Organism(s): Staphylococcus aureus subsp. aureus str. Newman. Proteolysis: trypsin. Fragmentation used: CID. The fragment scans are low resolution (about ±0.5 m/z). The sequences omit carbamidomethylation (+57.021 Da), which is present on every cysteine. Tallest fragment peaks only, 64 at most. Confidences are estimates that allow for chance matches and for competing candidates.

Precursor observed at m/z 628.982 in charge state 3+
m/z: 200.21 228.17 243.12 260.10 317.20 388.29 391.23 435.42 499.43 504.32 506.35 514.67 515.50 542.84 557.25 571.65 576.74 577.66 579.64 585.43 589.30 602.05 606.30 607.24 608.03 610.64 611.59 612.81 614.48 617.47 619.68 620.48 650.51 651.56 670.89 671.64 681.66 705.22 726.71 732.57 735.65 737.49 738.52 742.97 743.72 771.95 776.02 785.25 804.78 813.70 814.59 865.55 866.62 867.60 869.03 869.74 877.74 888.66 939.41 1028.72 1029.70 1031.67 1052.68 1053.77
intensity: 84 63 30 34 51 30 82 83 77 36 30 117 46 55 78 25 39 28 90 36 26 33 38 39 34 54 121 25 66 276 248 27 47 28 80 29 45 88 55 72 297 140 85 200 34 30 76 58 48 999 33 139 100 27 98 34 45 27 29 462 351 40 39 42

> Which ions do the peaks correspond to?
- y4, 504.32
- y7++, 435.42
- y8++, 499.43
- y10++, 614.48
- y11++, 670.89
- y12++, 735.65
- y14++, 813.70
- b2, 260.10
- b2-NH3, 243.12
- y15-H2O+++ or y15-NH3+++, 579.64

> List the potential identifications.
MQGVEIDDKHVEVMVR
Estimated confidence: 99%

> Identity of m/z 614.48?
The signal at m/z 614.48 is annotated y10++: the last 10 residues (DDKHVEVMVR), charge 2+.

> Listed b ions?
b2.

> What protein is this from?
DNA-directed RNA polymerase subunit beta' (rpoC, P60284), residues 1061 to 1076.